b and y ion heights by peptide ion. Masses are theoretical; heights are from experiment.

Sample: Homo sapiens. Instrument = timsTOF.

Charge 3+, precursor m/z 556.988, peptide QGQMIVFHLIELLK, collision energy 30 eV
260.1969 69 y2
314.1459 50 b3
373.2809 74 y3
433.2789 62 y7^2+
502.3235 69 y4
506.8131 58 y8^2+
527.7787 68 b9^2+
556.3474 100 y9^2+
612.8893 58 y10^2+
615.4076 78 y5
657.3389 69 b6
678.4096 71 y11^2+
728.4916 40 y6
742.4389 38 y12^2+
770.9496 76 y13^2+
865.5505 58 y7
1012.6190 53 y8
1111.6874 35 y9

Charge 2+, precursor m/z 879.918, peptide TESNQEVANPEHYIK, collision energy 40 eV
318.1296 96 b3
423.2602 100 y3
432.1725 53 b4
560.2311 86 b5
560.3191 96 y4
689.2737 74 b6
786.4145 64 y6
788.3421 67 b7
900.4574 70 y7
971.4945 80 y8
973.4221 60 b9
1070.5629 39 y9
1199.5175 51 b11
1199.6055 87 y10
1327.6641 83 y11
1336.5764 59 b12
1499.6398 38 b13

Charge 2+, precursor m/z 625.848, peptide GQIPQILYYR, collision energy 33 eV
501.2456 55 y3
614.3297 95 y4
727.4138 100 y5
855.4723 57 y6
952.5251 82 y7
1065.6091 33 y8

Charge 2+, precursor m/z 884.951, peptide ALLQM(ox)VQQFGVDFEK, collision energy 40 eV
276.1554 54 y2
423.2238 25 y3
538.2507 55 y4
573.3065 84 b5
637.3192 100 y5
672.3749 74 b6
694.3406 37 y6
841.4091 34 y7
969.4677 50 y8
1075.5604 39 b9
1097.5262 58 y9
1196.5946 65 y10
1343.6300 25 y11
1346.6772 92 b12
1493.7457 30 b13

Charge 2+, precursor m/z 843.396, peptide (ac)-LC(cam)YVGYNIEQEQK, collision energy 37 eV
275.1714 33 y2
316.1326 93 b2
404.2140 27 y3
479.1959 100 b3
532.2726 62 y4
578.2643 53 b4
635.2858 58 b5
661.3151 25 y5
774.3992 22 y6
798.3491 15 b6
888.4421 35 y7
912.3920 64 b7
1025.4761 11 b8
1051.5055 16 y8
1108.5270 52 y9
1154.5187 13 b9
1207.5953 36 y10
1370.6587 18 y11

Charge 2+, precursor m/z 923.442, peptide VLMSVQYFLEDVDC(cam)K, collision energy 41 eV
307.1435 82 y2
344.2002 34 b3
422.1704 71 y3
431.2323 38 b4
521.2388 38 y4
530.3007 26 b5
636.2657 80 y5
658.3593 20 b6
765.3083 22 y6
821.4226 29 b7
878.3924 100 y7
968.4910 16 b8
1025.4608 61 y8
1081.5751 18 b9
1188.5242 32 y9
1210.6177 30 b10
1316.5828 55 y10
1325.6447 44 b11
1415.6511 13 y11
1424.7130 12 b12
1502.6832 11 y12
1539.7400 26 b13
1633.7236 14 y13

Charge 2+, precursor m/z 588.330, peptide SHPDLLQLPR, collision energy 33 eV
225.0982 17 b2
272.1717 13 y2
385.2558 15 y3
513.3143 37 y4
626.3984 20 y5
663.3461 20 b6
739.4825 31 y6
791.4046 13 b7
854.5094 9 y7
951.5622 100 y8